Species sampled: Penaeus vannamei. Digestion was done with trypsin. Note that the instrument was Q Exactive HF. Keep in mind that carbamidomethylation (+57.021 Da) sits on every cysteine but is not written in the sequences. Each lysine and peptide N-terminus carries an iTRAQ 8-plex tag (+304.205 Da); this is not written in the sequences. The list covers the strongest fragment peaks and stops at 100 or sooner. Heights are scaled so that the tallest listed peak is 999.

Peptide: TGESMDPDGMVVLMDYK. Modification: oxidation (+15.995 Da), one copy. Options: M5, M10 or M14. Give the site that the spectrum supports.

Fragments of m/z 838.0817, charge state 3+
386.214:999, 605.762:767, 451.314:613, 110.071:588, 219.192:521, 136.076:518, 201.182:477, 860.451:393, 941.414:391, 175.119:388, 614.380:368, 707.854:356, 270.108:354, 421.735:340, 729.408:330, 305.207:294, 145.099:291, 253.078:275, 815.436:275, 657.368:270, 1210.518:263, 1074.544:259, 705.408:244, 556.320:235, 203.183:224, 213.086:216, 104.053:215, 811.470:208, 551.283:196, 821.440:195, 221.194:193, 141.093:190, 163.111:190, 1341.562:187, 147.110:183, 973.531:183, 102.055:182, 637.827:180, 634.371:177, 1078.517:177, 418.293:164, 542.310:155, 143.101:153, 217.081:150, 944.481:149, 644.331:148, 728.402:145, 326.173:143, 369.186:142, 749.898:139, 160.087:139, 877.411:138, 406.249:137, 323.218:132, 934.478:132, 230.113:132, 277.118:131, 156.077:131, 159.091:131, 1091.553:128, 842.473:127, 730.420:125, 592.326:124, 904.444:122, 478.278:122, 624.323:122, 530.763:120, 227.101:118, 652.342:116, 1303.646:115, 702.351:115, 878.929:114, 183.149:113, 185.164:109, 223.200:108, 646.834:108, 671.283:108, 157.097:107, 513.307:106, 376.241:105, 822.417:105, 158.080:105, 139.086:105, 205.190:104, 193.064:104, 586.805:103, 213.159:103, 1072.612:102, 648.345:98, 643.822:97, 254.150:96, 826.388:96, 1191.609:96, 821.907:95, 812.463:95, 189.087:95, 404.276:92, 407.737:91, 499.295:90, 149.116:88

Result: site M5, TGESM[Oxidation]DPDGMVVLMDYK. b5 at 826.388, b6 at 941.414 and b9 at 1210.518 can be explained by M5 but not by M10. y4 at 860.451, b6 at 941.414 and b9 at 1210.518 will fit M5 but will not fit M14.

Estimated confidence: 99%
Assigned peaks: imm E = 102.06, imm M = 104.05, imm Y = 136.08, y1 = 451.31, b3 = 592.33, y2 = 614.38, y3 = 729.41, b5 = 826.39, y4 = 860.45, b6 = 941.41, y5 = 973.53, y6 = 1072.61, b9 = 1210.52, b10 = 1341.56